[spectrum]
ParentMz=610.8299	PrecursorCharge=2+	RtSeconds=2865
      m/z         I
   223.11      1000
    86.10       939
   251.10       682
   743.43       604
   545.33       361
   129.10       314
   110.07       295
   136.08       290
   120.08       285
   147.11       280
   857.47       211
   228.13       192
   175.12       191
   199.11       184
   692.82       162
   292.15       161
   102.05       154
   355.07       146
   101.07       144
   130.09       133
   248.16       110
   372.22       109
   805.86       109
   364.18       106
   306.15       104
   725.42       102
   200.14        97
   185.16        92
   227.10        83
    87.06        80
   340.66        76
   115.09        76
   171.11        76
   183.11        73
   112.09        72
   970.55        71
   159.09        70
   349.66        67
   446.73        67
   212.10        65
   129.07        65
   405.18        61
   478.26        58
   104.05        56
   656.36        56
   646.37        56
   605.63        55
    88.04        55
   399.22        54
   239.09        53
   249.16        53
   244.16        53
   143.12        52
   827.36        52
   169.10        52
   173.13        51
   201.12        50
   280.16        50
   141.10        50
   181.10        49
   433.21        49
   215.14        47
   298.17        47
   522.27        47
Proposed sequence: SYLNPTPTVTK
ID confidence: 0.99
Formula: C55H89N13O18
Monoisotopic mass: 1219.6449 Da
Mass error: +0.3 ppm
Bonds covered: 7 of 10
Organism: Sparus aurata
Precursor neutral mass: 1219.645 Da
Order not fixed by the main ion series: S1-Y2, P7-V9
Peak assignments: 147.11: y1, 248.16: y2, 545.33: y5, 646.37: y6, 743.43: y7, 372.22: y7 2+, 857.47: y8, 970.55: y9, 251.10: b2, 364.18: b3, 129.10: y1-H2O, 130.09: y1-NH3, 725.42: y7-H2O, 223.11: a2, 171.11: internal-PT-CO, 173.13: internal-TV-CO, 181.10: internal-PT-H2O, 183.11: internal-TV-H2O, 199.11: internal-PT, 200.14: internal-LN-CO, 201.12: internal-TV, 212.10: internal-NP, 228.13: internal-LN, 280.16: internal-PTV-H2O, 298.17: internal-PTV, 399.22: internal-TPTV, 86.10: imm L/I, 87.06: imm N, 136.08: imm Y

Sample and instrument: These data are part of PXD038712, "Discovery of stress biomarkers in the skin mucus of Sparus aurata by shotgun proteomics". The sample was obtained from Sparus aurata. Sample conditions: material: skin mucus; treatment: hypoxia. The enzyme used for digestion was trypsin. Run on Q Exactive.